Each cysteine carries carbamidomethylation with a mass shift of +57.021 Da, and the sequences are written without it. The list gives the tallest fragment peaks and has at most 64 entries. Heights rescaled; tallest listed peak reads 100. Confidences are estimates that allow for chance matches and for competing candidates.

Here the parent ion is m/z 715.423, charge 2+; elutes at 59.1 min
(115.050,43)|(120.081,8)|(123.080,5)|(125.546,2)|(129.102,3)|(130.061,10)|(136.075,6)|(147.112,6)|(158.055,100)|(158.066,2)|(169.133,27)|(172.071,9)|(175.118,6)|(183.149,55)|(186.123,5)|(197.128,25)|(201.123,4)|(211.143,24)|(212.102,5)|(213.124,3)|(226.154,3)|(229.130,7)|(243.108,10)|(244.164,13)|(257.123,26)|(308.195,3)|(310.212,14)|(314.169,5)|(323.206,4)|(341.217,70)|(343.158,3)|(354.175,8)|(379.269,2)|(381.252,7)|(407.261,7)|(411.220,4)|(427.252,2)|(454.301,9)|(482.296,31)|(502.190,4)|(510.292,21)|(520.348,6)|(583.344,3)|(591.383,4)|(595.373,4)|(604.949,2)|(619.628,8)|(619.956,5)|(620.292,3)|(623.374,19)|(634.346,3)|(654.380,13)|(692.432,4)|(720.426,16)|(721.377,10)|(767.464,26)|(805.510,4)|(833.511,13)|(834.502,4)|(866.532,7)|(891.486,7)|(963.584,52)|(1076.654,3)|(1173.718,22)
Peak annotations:
y1-H2O+ 129.10
a1+ 130.06
y1+ 147.11
b1+ 158.06
internal VP-CO 169.13
internal PL-CO 183.15
internal VP 197.13
internal PL 211.14
y2-H2O+ 226.15
a2+ 229.13
y2+ 244.16
b2+ 257.12
internal PLP 308.20
internal VPL 310.21
internal IAE 314.17
y3-H2O+ 323.21
y3+ 341.22
b3+ 354.18
internal VPLP 407.26
internal AELP 411.22
internal IAEL 427.25
y4+ 454.30
y9++ 482.30
internal PVIAE 510.29
internal PLPVI 520.35
y5+ 583.34
internal PLPVIA 591.38
internal PVIAEL 623.37
y6+ 654.38
y7+ 767.46
y8+ 866.53
y9+ 963.58
y11+ 1173.72
First choice: [Carbamyl]-NVPLPVIAELPPK (fairly confident, 90%)
Modifications: carbamylation on the N-terminus
Calculated monoisotopic mass: 1428.8341 Da
Bonds covered: 12 of 12
Measured neutral mass: 1428.831 Da

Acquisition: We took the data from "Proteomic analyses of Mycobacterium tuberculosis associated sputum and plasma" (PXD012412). Organisms in this study: Mycobacterium tuberculosis and Homo sapiens. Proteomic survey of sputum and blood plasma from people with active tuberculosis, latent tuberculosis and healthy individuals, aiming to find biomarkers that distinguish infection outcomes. Recorded for this sample: material: blood plasma; extract: FASP tryptic digest. Protease used: trypsin. The mass spectrometer used was Q Exactive, with HCD as the fragmentation method.